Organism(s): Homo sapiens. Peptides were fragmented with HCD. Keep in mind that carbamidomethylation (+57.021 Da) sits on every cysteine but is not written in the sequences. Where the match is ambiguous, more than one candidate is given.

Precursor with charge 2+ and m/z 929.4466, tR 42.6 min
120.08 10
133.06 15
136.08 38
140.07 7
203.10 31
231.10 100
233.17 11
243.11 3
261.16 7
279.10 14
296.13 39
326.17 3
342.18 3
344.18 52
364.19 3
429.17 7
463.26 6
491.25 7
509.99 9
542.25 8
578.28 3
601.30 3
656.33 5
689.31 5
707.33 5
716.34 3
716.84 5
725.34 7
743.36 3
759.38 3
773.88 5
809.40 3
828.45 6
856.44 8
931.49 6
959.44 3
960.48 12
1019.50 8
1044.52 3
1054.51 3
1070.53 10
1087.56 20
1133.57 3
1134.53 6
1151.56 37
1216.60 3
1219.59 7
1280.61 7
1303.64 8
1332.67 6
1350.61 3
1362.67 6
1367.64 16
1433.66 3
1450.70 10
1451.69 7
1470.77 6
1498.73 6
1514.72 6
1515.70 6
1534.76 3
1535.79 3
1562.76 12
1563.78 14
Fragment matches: 133.06 = y1 +N; 296.13 = y2 +Y; 1054.51 = y9; 1151.56 = y10 +P; 1280.61 = y11 +E; 1367.64 = y12 +S; 1514.72 = y13 +F; 231.10 = b2 +TE; 344.18 = b3 +L; 491.25 = b4 +F; 578.28 = b5 +S; 707.33 = b6 +E; 960.48 = b8 +PR; 725.34 = b13^2; 1562.76 = b14 +L; 279.10 = y2-NH3; 1087.56 = y10-CH4SO; 1134.53 = y10-NH3; 1216.60 = y11-CH4SO; 1303.64 = y12-CH4SO; 1350.61 = y12-NH3; 1450.70 = y13-CH4SO; 326.17 = b3-H2O; 689.31 = b6-H2O; 716.34 = b13-H2O^2; 203.10 = a2; 463.26 = a4; 233.17 = LF-CO internal; 261.16 = LF internal; 364.19 = SLY internal; 656.33 = PRPTGM(+15.99) internal; 120.08 = imm F; 136.08 = imm Y
Matches: {"TELFSEPRPTGM(+15.99)SLYN": 0.99}
Mods: oxidation on M12 | Molecular formula: C81H124N20O28S | Matched intensity: 75% | Cleavages seen: 10 of 15 | From protein: Coiled-coil domain-containing protein 117 (CCDC117, Q8IWD4) | Measured neutral mass: 1856.879 Da | Residues whose order the peaks leave open: T1-E2, P9-S13